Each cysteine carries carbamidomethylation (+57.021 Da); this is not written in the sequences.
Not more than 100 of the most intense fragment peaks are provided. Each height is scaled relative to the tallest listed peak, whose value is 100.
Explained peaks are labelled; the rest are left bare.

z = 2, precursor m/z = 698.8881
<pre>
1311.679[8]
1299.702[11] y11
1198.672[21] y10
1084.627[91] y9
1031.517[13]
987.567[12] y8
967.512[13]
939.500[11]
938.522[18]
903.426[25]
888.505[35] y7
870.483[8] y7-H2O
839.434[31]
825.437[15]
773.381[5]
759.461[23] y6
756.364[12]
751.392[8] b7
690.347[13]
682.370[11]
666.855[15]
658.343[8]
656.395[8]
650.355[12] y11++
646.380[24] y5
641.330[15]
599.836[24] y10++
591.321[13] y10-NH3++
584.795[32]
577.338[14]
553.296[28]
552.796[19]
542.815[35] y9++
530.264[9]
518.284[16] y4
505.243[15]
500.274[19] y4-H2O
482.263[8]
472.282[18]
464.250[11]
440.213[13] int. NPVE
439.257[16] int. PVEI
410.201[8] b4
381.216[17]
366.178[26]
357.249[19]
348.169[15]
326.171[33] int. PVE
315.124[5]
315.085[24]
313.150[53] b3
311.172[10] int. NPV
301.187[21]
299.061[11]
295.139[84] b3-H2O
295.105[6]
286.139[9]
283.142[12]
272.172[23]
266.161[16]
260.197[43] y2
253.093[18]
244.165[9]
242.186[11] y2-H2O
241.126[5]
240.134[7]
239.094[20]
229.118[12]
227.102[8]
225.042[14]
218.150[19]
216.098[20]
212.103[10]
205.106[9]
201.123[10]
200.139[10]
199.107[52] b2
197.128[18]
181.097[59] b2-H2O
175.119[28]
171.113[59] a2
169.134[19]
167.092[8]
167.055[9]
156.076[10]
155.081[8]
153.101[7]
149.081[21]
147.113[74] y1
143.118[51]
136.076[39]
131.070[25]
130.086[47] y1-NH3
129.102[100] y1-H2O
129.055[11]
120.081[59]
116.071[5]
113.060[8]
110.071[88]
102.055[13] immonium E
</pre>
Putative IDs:
#1 PTNPVEIKEELK	99%
Elemental formula: C62H105N15O21 | Calculated monoisotopic mass: 1395.7609 Da | Precursor error: +0.5 ppm | Matched intensity: 47% | Backbone bonds with an ion: 10 of 11 | From protein: MYND-type zinc finger-containing chromatin reader ZMYND8 (ZMYND8, Q9ULU4) | Taxon: Homo sapiens | Stretches of unproven order: none

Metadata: Species of origin: Homo sapiens. Conditions of this sample: run type: fraction series; strain: MHCC97H; material: cells; health: hepatocellular carcinoma; method: Q Exactive, data-dependent LC-MS/MS. The method of fragmentation was HCD.